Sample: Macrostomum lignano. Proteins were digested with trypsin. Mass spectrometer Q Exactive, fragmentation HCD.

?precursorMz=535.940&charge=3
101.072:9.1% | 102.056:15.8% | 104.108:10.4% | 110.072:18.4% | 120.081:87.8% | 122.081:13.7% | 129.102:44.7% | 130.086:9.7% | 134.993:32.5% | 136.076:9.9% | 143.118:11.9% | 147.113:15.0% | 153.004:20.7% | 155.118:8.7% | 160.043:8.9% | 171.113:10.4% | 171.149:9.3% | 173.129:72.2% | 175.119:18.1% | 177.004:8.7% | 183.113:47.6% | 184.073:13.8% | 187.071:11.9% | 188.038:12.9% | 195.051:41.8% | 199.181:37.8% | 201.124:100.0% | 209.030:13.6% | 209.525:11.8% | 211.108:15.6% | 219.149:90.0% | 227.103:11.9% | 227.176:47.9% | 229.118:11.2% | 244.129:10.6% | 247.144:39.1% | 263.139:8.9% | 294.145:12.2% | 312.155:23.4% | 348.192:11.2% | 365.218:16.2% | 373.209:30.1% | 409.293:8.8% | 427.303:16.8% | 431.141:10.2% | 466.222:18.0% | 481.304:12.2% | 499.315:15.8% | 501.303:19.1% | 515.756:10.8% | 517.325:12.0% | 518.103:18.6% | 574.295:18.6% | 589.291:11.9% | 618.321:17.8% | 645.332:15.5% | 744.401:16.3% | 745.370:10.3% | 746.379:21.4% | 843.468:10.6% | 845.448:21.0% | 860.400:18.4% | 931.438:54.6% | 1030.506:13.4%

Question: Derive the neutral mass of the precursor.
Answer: M = (m/z − 1.00728) × 3 = 1604.798 Da.

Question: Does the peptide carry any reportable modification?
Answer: None.

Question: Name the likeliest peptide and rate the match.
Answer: EVTVFVADEDKPEK
Certainty: secure, 99%

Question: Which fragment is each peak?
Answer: a1 (102.056), imm F (120.081), y1-H2O (129.102), y1-NH3 (130.086), y1 (147.113), a2 (201.124), b2-H2O (211.108), b2 (229.118), b3-H2O (312.155), int(TVF) (348.192), y3 (373.209), int(ADED) (431.141), y8++ (466.222), y4 (501.303), y9++ (515.756), y10++ (589.291), y6 (745.370), y7 (860.400), y8 (931.438), y9 (1030.506)

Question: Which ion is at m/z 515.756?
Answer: Ion y9++ is the peak at m/z 515.756: the last 9 residues (VADEDKPEK), charge 2+.

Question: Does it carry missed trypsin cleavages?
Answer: Zero.

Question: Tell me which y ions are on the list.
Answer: y1, y3, y4, y6, y7, y8, y9 and y10.

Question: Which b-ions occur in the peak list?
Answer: b2.